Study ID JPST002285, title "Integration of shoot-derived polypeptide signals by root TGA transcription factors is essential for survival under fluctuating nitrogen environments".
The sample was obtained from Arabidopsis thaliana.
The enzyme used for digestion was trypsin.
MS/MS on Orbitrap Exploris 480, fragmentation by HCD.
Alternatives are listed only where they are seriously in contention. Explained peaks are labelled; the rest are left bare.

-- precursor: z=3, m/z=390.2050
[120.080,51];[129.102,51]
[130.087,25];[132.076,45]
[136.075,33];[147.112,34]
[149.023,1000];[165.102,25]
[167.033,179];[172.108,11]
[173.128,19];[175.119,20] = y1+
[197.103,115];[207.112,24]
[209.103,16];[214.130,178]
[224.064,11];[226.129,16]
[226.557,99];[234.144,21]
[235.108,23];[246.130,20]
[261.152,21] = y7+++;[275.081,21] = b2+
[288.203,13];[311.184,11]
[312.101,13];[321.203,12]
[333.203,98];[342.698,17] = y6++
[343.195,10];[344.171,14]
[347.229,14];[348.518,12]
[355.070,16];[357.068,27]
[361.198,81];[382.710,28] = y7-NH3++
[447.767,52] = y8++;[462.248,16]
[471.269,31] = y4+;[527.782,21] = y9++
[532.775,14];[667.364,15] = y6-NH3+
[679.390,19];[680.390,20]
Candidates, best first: {"NC[+57.0215]LPGRPAQR": "highly likely"}
Modified residues: carbamidomethylation on C2
Theoretical neutral mass: 1167.5931 Da
Precursor error: +0.1 ppm
Share of listed intensity explained: 9%